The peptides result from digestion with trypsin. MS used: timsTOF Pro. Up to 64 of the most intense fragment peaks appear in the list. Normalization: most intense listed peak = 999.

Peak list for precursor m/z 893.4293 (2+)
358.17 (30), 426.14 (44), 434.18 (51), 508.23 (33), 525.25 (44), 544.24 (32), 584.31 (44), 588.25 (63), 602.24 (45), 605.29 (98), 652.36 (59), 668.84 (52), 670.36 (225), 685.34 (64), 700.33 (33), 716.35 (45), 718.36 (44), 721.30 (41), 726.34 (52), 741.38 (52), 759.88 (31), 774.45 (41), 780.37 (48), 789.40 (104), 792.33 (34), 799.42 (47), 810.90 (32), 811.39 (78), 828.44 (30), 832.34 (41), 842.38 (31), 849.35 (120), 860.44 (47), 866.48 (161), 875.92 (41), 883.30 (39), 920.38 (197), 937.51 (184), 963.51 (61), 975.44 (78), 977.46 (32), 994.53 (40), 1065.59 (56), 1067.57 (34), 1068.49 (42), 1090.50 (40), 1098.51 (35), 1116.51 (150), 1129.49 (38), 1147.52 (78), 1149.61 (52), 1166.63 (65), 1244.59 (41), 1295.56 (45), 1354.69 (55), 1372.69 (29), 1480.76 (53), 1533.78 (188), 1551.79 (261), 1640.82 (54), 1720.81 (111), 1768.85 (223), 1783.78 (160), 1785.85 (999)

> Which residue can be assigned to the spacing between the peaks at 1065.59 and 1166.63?
The gap amounts to 101.04; the matching residue is threonine (T) at residue mass 101.05.

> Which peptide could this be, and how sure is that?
{"LNWKQPVAGATADQASE": "secure, 99%"}

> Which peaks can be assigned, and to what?
434.18 y4 | 721.30 y7 | 792.33 y8 | 849.35 y9 | 920.38 y10 | 1116.51 y12 | 1244.59 y13 | 1372.69 y14 | 670.36 b5 | 866.48 b7 | 937.51 b8 | 994.53 b9 | 1065.59 b10 | 1166.63 b11 | 1480.76 b14 | 1551.79 b15 | 602.24 y6-H2O | 832.34 y9-NH3 | 1098.51 y12-H2O | 652.36 b5-H2O | 1149.61 b11-NH3 | 1533.78 b15-H2O | 810.90 b16-H2O^2+ | 811.39 b16-NH3^2+

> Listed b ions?
b5, b7, b8, b9, b10, b11, b14 and b15.

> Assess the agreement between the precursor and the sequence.
From the calculated m/z, 893.4419, an error of -14.1 ppm follows.

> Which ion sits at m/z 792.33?
m/z 792.33: y8, the last 8 residues (ATADQASE), charge 1+.